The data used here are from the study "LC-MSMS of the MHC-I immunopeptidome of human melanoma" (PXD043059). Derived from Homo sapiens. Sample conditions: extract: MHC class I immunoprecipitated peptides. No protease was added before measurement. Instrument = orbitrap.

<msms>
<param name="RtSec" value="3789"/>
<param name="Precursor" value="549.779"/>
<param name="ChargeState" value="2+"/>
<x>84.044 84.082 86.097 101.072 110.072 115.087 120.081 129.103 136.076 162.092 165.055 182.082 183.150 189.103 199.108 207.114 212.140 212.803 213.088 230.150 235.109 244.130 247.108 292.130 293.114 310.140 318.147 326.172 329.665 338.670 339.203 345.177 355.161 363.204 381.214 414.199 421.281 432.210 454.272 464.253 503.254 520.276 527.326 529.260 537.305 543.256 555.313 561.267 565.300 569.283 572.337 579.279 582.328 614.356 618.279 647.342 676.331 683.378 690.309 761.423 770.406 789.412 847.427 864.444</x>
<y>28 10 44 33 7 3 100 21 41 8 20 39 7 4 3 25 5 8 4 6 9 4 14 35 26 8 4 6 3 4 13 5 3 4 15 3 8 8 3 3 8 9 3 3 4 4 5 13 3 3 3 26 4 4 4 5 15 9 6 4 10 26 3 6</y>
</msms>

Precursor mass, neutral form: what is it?
In daltons, 1097.543, from (m/z − 1.00728) × 2.

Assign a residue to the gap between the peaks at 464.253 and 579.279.
Between the peaks lies a gap of 115.026, matching aspartate (D), for which the residue mass is 115.027.

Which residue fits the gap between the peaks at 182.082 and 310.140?
It works out to 128.058, which fits glutamine (Q) (residue mass 128.059).

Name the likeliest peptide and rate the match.
FSTKDPLQY - secure

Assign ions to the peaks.
84.044: Q-NH3 immonium
84.082: K-NH3 immonium
86.097: L/I immonium
101.072: Q immonium
120.081: F immonium
136.076: Y immonium
182.082: y1+
207.114: a2+
212.140: int TK-H2O
213.088: int DP
230.150: int TK
235.109: b2+
244.130: int KD
292.130: y2-H2O+
293.114: y2-NH3+
310.140: y2+
318.147: b3-H2O+
326.172: int DPL
329.665: b6-H2O++
338.670: b6++
339.203: int PLQ
345.177: int TKD
432.210: int STKD
464.253: b4+
503.254: y4-NH3+
520.276: y4+
561.267: b5-H2O+
579.279: b5+
618.279: y5-NH3+
676.331: b6+
761.423: a7+
789.412: b7+
847.427: y7-NH3+
864.444: y7+

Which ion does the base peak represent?
m/z 120.081 is assigned as F immonium, that is, the immonium ion of phenylalanine.

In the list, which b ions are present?
b2, b4, b5, b6 and b7.

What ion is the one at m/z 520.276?
Identity of m/z 520.276: y4+ - the last 4 residues (PLQY), charge 1+.

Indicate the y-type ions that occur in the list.
y1, y2, y4 and y7.